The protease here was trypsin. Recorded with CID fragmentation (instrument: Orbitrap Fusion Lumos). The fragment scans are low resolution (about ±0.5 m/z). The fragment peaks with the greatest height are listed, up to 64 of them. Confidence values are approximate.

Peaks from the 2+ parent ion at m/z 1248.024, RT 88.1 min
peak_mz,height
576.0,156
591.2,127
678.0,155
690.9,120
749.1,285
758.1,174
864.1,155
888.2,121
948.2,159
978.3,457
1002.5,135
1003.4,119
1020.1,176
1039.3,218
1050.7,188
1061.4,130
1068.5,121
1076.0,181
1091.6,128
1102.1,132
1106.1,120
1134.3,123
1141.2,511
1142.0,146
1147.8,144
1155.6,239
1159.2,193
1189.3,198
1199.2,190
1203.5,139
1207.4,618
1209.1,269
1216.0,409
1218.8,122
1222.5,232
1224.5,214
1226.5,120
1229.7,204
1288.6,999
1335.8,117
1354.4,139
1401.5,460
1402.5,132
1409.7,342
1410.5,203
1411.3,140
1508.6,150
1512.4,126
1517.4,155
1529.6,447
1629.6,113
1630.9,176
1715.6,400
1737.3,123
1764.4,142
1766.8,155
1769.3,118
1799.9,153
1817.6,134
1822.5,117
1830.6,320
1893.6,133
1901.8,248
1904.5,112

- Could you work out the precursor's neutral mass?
  Evaluating 2 × (m/z − 1.00728) gives 2494.033 Da.

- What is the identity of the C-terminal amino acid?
  Residue: arginine (R).

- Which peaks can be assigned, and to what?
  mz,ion
591.2,y4
678.0,y5 +S
749.1,y6 +A
864.1,y7 +D
978.3,y8 +N
1141.2,y9 +Y
1288.6,y10 +M(ox)
1401.5,y11 +I
1529.6,y12 +Q
1715.6,y13 +W
1830.6,y14 +D
1901.8,y15 +A
1102.1,y18 2+ +DSV
1207.4,b10
1354.4,b11 +M(ox)
1517.4,b12 +Y
1817.6,b15 +NDA
1904.5,b16 +S
1512.4,y12-NH3
576.0,b5-H2O
948.2,b8-H2O
1189.3,b10-H2O
1402.5,y11 13C

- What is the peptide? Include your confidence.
  YEDSVADWQIM(ox)YNDASWETR [very high]

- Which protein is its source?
  Neutral ceramidase (Asah2, Q9JHE3), residues 675 to 694.

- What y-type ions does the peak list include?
  y4, y5, y6, y7, y8, y9, y10, y11, y12, y13, y14, y15 and y18.

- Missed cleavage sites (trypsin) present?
  Count: 0.

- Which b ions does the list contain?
  b10, b11, b12, b15 and b16.